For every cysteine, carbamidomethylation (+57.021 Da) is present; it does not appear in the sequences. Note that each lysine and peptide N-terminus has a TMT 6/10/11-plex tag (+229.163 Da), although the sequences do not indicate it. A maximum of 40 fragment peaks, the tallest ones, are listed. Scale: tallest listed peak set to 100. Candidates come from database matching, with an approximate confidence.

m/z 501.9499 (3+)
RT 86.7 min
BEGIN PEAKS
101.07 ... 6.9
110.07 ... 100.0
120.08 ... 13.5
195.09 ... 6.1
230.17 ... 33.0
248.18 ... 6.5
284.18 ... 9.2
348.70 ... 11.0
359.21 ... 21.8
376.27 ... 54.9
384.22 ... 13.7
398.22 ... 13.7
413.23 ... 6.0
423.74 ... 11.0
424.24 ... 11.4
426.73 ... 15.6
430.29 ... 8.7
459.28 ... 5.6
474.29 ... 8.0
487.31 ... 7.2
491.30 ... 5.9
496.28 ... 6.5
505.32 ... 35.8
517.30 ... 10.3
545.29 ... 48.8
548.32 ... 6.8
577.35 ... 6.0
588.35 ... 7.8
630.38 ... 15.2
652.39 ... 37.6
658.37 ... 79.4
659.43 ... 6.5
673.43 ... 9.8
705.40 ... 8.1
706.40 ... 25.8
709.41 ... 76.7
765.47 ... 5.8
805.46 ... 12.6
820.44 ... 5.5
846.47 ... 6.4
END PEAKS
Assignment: EWLHGFEK (0.99)
Modifications: only the fixed ones
Formula: C66[13C]8H108N14[15N]2O17
Mass error: -0.6 ppm
Matched intensity: 77%
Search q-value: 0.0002
Protein's organism: Felis catus
Observed mass: 1502.828 Da
Residues whose order the peaks leave open: none
Annotation:
| m/z | ion |
|---|---|
| 376.27 | y1+ |
| 505.32 | y2+ |
| 652.39 | y3+ |
| 709.41 | y4+ |
| 846.47 | y5+ |
| 423.74 | y5++ |
| 359.21 | b1+ |
| 545.29 | b2+ |
| 658.37 | b3+ |
| 398.22 | b4++ |
| 426.73 | b5++ |
| 487.31 | y2-H2O+ |
| 517.30 | a2+ |
| 630.38 | a3+ |
| 195.09 | int(HG) |
| 110.07 | imm. H |
| 120.08 | imm. F |
| 230.17 | whole tag |
| 424.24 | y5++ iso1 |

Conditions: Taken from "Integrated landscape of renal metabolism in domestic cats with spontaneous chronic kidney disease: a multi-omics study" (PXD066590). The sample was sourced from Felis catus. Recorded for this sample: material: kidney cortex. Protease for the digest: trypsin. The instrument was Orbitrap Fusion Lumos.